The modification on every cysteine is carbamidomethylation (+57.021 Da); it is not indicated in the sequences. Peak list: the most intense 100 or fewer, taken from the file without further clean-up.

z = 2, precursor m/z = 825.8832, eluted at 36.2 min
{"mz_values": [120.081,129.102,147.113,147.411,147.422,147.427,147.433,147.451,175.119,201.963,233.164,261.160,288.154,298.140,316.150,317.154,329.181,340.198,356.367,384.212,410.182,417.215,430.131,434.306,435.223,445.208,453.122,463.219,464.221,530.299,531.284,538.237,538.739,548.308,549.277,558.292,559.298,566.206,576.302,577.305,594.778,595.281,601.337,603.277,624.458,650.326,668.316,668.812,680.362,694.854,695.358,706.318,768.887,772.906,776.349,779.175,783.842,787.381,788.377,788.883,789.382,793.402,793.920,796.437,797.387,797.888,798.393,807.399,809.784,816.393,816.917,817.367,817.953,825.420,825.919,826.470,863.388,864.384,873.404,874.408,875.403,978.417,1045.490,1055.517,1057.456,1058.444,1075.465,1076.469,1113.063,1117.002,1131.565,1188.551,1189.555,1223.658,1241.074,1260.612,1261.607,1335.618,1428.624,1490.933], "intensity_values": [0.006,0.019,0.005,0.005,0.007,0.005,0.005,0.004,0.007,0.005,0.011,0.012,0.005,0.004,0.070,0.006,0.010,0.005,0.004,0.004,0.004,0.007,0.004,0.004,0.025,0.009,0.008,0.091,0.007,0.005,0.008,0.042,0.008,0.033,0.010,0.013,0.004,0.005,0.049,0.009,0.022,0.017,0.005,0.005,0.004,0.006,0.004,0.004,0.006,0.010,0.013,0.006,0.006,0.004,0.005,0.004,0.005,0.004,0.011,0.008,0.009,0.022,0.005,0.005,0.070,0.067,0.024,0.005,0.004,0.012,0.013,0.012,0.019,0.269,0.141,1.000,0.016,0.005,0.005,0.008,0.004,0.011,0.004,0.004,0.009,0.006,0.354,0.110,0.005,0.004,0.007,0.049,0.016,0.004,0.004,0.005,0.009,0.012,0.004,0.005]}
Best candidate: SDLFLPDSQTNEER (99%)
Mods: none
Elemental formula: C69H107N19O28
Calculated monoisotopic mass: 1649.7533 Da
Precursor mass error: -0.9 ppm
Bonds covered: 7 of 13
Measured neutral mass: 1649.752 Da
Order not fixed by the main ion series: S1-L3, Q9-E13
Fragment annotation: immonium F 120.081, y1 175.119, LF-CO internal 233.164, LF internal 261.160, a3 288.154, b3-H2O 298.140, b3 316.150, b3 isotope 317.154, a4 435.223, b4-H2O 445.208, b4 463.219, b4 isotope 464.221, y9^2+ 538.237, y9^2+ isotope 538.739, a5 548.308, b5-H2O 558.292, b5-H2O isotope 559.298, b5 576.302, b5 isotope 577.305, y10^2+ 594.778, y10^2+ isotope 595.281, y11^2+ 668.316, y11^2+ isotope 668.812, y6 776.349, b7 788.377, b7 isotope 789.382, precursor-NH3^2+ 817.367, y7 863.388, y7 isotope 864.384, y8 978.417, y9-H2O 1057.456, y9-NH3 1058.444, y9 1075.465, y9 isotope 1076.469, y10 1188.551, y10 isotope 1189.555, y11 1335.618

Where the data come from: Ions fragmented via HCD. These are synthetic peptides, not a digest.